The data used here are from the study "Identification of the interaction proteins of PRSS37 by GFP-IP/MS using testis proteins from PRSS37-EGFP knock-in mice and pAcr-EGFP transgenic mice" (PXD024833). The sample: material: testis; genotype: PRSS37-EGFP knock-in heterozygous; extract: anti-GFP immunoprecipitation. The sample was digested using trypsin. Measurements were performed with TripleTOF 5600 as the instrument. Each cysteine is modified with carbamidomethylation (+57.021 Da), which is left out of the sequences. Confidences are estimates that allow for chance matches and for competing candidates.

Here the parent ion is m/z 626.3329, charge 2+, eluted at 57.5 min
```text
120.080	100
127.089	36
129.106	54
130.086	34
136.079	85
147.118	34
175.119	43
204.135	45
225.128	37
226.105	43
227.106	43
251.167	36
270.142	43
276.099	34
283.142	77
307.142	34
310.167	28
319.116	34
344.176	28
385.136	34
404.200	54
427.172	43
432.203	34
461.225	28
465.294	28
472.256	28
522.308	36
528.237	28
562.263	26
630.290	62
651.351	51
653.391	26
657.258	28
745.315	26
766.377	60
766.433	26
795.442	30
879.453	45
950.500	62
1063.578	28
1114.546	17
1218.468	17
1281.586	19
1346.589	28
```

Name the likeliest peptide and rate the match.
#1 TSLALDESLFR (secure)

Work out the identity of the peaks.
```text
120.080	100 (immonium F)
127.089	36 (?)
129.106	54 (?)
130.086	34 (?)
136.079	85 (?)
147.118	34 (?)
175.119	43 (y1)
204.135	45 (?)
225.128	37 (?)
226.105	43 (?)
227.106	43 (?)
251.167	36 (?)
270.142	43 (?)
276.099	34 (?)
283.142	77 (?)
307.142	34 (?)
310.167	28 (?)
319.116	34 (?)
344.176	28 (?)
385.136	34 (?)
404.200	54 (?)
427.172	43 (?)
432.203	34 (?)
461.225	28 (?)
465.294	28 (?)
472.256	28 (?)
522.308	36 (y4)
528.237	28 (?)
562.263	26 (?)
630.290	62 (?)
651.351	51 (y5)
653.391	26 (?)
657.258	28 (?)
745.315	26 (?)
766.377	60 (y6)
766.433	26 (?)
795.442	30 (?)
879.453	45 (y7)
950.500	62 (y8)
1063.578	28 (y9)
1114.546	17 (?)
1218.468	17 (?)
1281.586	19 (?)
1346.589	28 (?)
```

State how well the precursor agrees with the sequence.
Using the theoretical m/z of 626.3326, one obtains an error of +0.5 ppm.

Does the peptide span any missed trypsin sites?
The peptide contains none.

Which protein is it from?
Polyadenylate-binding protein 2 (Pabpn1, Q8CCS6), residues 224 to 234 (other genes whose proteins hold it: 1).

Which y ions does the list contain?
y1, y4, y5, y6, y7, y8 and y9.